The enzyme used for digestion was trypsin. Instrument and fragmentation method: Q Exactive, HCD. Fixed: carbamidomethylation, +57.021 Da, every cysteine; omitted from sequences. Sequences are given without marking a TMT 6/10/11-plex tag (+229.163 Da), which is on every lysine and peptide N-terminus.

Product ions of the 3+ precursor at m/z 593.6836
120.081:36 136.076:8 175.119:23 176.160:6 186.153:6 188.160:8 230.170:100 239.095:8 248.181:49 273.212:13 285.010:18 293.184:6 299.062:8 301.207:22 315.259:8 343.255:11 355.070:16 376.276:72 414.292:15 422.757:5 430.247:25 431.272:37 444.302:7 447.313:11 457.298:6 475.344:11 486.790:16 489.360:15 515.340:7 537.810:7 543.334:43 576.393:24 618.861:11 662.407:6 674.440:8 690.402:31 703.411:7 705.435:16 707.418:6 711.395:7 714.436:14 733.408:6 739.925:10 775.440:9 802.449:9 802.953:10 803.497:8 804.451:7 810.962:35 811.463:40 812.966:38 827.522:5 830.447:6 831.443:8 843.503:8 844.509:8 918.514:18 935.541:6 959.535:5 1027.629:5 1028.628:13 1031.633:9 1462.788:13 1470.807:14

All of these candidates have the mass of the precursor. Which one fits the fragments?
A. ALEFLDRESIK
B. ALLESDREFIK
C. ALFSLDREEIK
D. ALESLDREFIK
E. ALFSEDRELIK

It's A: ALEFLDRESIK. b and y ions matched to peaks: 13 for A, 5 for B, 5 for C, 7 for D and 6 for E.

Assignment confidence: 0.99
Assigned peaks: 376.276 is y1, 489.360 is y2, 576.393 is y3, 705.435 is y4, 431.272 is y5^2, 618.861 is y8^2, 739.925 is y10^2, 301.207 is b1, 414.292 is b2, 543.334 is b3, 690.402 is b4, 918.514 is b6, 537.810 is b7^2, 844.509 is y5-NH3, 422.757 is y5-NH3^2, 959.535 is y6-NH3, 273.212 is a1, 515.340 is a3, 662.407 is a4, 120.081 is imm F, 230.170 is intact tag